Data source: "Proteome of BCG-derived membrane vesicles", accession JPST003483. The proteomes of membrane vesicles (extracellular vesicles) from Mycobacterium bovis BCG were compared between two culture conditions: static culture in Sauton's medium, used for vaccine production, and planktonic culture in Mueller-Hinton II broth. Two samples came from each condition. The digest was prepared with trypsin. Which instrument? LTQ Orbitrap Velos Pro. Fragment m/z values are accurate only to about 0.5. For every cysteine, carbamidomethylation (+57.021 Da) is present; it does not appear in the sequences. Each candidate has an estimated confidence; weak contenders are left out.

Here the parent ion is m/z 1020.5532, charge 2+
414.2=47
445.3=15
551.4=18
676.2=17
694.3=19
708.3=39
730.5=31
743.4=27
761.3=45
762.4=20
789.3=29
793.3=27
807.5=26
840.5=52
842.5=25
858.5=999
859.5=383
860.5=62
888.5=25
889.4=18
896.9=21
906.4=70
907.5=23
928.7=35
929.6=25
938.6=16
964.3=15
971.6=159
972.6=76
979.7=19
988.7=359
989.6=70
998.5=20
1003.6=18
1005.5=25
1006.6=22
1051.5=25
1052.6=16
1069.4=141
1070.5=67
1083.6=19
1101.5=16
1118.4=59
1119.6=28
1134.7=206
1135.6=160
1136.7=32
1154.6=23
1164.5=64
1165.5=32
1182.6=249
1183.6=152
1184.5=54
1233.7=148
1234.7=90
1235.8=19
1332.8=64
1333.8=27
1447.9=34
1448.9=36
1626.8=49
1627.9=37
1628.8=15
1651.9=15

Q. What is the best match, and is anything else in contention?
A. IAGM[Oxidation]GFDVVYLPPIHPIGK
Confidence: 0.99

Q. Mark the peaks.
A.
* 414.2 = y4
* 551.4 = y5
* 708.3 = b7
* 743.4 = y7-H2O
* 789.3 = b8-H2O
* 807.5 = b8
* 840.5 = y8-H2O
* 858.5 = y8
* 859.5 = y8 isotope
* 888.5 = b9-H2O
* 889.4 = b9-H2O isotope
* 906.4 = b9
* 907.5 = b9 isotope
* 928.7 = y17++
* 971.6 = y9
* 972.6 = y9 isotope
* 1051.5 = b10-H2O
* 1052.6 = b10-H2O isotope
* 1069.4 = b10
* 1070.5 = b10 isotope
* 1134.7 = y10
* 1135.6 = y10 isotope
* 1154.6 = a11
* 1164.5 = b11-H2O
* 1165.5 = b11-H2O isotope
* 1182.6 = b11
* 1183.6 = b11 isotope
* 1233.7 = y11
* 1234.7 = y11 isotope
* 1332.8 = y12
* 1333.8 = y12 isotope
* 1447.9 = y13
* 1448.9 = y13 isotope
* 1626.8 = b15
* 1627.9 = b15 isotope

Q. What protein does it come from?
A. Alpha-1,4-glucan:maltose-1-phosphate maltosyltransferase (glgE, P9WQ17), residues 266 to 284.

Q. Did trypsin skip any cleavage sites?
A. No.

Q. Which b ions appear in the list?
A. b7, b8, b9, b10, b11 and b15.